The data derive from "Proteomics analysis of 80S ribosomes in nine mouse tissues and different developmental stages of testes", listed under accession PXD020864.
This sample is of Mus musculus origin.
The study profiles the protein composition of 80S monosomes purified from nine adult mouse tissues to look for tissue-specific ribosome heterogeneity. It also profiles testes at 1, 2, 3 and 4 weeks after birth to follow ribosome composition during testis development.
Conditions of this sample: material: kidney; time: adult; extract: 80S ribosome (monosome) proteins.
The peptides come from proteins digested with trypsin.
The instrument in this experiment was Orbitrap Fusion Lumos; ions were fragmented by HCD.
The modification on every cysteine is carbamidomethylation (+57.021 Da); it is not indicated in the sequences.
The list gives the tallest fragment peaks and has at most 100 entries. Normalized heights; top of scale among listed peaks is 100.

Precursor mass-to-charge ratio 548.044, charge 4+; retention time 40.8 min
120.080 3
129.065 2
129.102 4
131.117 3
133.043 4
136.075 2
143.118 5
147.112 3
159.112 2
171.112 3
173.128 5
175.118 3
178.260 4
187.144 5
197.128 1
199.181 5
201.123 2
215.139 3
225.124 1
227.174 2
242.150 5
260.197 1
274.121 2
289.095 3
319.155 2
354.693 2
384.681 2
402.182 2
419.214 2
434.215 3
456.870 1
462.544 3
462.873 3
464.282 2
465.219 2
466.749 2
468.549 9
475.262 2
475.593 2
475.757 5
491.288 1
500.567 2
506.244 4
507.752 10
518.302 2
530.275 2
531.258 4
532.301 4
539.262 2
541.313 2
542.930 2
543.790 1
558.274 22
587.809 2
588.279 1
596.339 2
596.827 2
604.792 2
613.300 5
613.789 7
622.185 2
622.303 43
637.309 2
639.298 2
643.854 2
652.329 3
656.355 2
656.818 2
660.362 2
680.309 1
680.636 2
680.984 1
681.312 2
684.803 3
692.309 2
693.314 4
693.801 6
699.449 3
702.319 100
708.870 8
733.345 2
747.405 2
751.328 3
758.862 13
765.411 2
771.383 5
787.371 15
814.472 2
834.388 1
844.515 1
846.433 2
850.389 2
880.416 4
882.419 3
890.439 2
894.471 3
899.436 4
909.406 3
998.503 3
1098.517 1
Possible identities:
1. DGQKHAVTLLQVQDCHVLK, fairly confident, 90%
Modified residues: only the fixed ones | Monoisotopic mass: 2188.1423 Da | Share of listed intensity explained: 11% | Bonds covered: 10 of 18 | Protein match: Large ribosomal subunit protein uL3m (Mrpl3, Q99N95) | Protein's organism: Mus musculus
Assignments:
771.383  y6
475.757  b9++
532.301  b10++
133.043  imm(C(cam))
899.436  y7
129.102  y1-H2O
998.503  y8
147.112  y1
882.419  y7-NH3
656.355  y5
419.214  b8++
466.749  b9-H2O++
587.809  b11-NH3++
319.155  b6++
596.339  b11++
637.309  b6
543.790  p-NH3++++
260.197  y2